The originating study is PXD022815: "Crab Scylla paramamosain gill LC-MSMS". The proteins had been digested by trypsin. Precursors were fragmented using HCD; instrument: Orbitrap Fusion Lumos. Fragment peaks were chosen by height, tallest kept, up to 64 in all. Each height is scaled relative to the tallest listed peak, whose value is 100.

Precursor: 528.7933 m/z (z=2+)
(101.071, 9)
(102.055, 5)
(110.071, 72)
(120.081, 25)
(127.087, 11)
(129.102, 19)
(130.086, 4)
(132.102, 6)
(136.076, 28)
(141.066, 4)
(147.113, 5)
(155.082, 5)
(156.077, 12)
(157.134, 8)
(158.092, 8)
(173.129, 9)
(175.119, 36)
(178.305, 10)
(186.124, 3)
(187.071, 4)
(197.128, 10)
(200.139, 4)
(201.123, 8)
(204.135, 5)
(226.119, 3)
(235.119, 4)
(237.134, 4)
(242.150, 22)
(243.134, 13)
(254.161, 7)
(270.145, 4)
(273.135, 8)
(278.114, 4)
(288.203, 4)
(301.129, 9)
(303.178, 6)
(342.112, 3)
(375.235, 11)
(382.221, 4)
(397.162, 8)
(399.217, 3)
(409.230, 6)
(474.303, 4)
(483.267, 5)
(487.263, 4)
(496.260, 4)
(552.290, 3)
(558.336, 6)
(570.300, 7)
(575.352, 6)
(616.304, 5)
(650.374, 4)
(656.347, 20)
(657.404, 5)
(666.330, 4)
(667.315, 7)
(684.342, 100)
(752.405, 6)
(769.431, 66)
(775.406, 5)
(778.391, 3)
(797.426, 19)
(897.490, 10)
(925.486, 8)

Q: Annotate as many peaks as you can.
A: 132.102 (y1 +I) | 254.161 (b2 +RP) | 382.221 (b3 +Q) | 483.267 (b4 +T) | 570.300 (b5 +S) | 684.342 (b6 +N) | 797.426 (b7 +I) | 399.217 (b7^2) | 925.486 (b8 +Q) | 242.150 (y2-H2O) | 243.134 (y2-NH3) | 237.134 (b2-NH3) | 552.290 (b5-H2O) | 666.330 (b6-H2O) | 667.315 (b6-NH3) | 656.347 (a6) | 769.431 (a7) | 897.490 (a8) | 101.071 (Q immonium)

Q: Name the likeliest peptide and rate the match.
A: RPQTSNIQI
Confidence: 99%

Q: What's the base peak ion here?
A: m/z 684.342 is labelled b6, which refers to the first 6 residues (RPQTSN), charge 1+.

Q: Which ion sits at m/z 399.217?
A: m/z 399.217 = b7^2; the first 7 residues (RPQTSNI), charge 2+.

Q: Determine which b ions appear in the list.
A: b2, b3, b4, b5, b6, b7 and b8.